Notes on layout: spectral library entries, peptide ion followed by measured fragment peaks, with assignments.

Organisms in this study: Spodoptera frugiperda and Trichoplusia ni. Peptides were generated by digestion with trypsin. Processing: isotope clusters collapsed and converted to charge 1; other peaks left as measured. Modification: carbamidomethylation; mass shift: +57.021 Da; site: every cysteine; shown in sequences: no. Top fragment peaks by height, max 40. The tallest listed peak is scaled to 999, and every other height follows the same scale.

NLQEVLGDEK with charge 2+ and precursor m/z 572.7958
120.081 | 59
129.102 | 169 y1-18
147.113 | 135 y1
155.118 | 115
178.209 | 71
183.113 | 235
185.165 | 296 internal VL-28
200.140 | 999 a2
200.159 | 54
201.124 | 281 internal EV-28
213.159 | 59 internal VL
228.135 | 216 b2
229.118 | 291 internal EV
240.135 | 54
258.145 | 69 y2-18
276.156 | 259 y2
286.142 | 52 internal LGD
288.201 | 63
356.192 | 69 b3
448.203 | 490 y4
450.226 | 130 y8-18^2
477.231 | 88
561.288 | 418 y5
590.317 | 214
648.331 | 212
660.357 | 303 y6
690.388 | 60
691.386 | 143
771.390 | 157 y7-18
789.400 | 681 y7
818.442 | 404
860.392 | 119
894.403 | 60
899.451 | 125 y8-18
900.430 | 605 y8-17
913.398 | 58
917.465 | 967 y8
931.424 | 347
1040.533 | 303
1041.553 | 91
Match probability: 0.99

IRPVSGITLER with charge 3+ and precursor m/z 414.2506
143.118 | 29
169.134 | 14
175.120 | 81 y1
187.144 | 48
215.140 | 34
219.663 | 31
244.093 | 37
253.167 | 39 b2-17
270.194 | 26 b2
284.090 | 12
301.115 | 53
301.152 | 10
304.162 | 77 y2
326.966 | 157
344.977 | 999
348.229 | 10
399.006 | 32
417.246 | 108 y3
433.049 | 29
438.320 | 11 a4
466.313 | 28 b4
500.283 | 14 y4-18
518.295 | 314 y4
535.332 | 11 b5-18
553.350 | 15 b5
582.371 | 72 a6
610.368 | 284 b6
695.455 | 68 a7
723.444 | 16 b7
Match probability: 0.99

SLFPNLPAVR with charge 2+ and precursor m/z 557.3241
120.081 | 168 imm F
173.129 | 155 a2
175.119 | 22 y1
178.232 | 27
201.124 | 152 b2
212.103 | 78 internal PN
216.098 | 28
303.170 | 20
311.135 | 19
325.187 | 44 internal PNL
331.124 | 15
375.221 | 28 y7-17^2
425.250 | 22 y4-17
442.277 | 184 y4
555.362 | 58 y5
669.405 | 108 y6
766.458 | 999 y7
913.526 | 210 y8
Match probability: 0.99

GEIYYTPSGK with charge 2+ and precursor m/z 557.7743
136.076 | 127 imm Y
141.066 | 88
159.077 | 209 a2
187.071 | 340 b2
204.134 | 60 y2
220.108 | 26
237.135 | 167
242.114 | 13 internal PSG
249.160 | 143 internal IY-28
254.150 | 27
264.136 | 27
265.119 | 15 internal YT
272.160 | 51 a3
277.155 | 75 internal IY
291.166 | 63 y3
299.139 | 55 internal YY-28
300.155 | 198 b3
305.113 | 27
318.181 | 30
327.135 | 38 internal YY
335.208 | 349
352.199 | 28
360.168 | 38
370.208 | 79 y4-18
388.219 | 870 y4
392.231 | 15
418.199 | 15
424.201 | 14
428.181 | 26 internal YYT
435.222 | 21
458.238 | 202
471.255 | 64 y5-18
489.268 | 335 y5
522.273 | 60
539.291 | 26
634.323 | 83 y6-18
652.330 | 609 y6
797.384 | 71 y7-18
815.394 | 999 y7
928.478 | 223 y8
Match probability: 0.99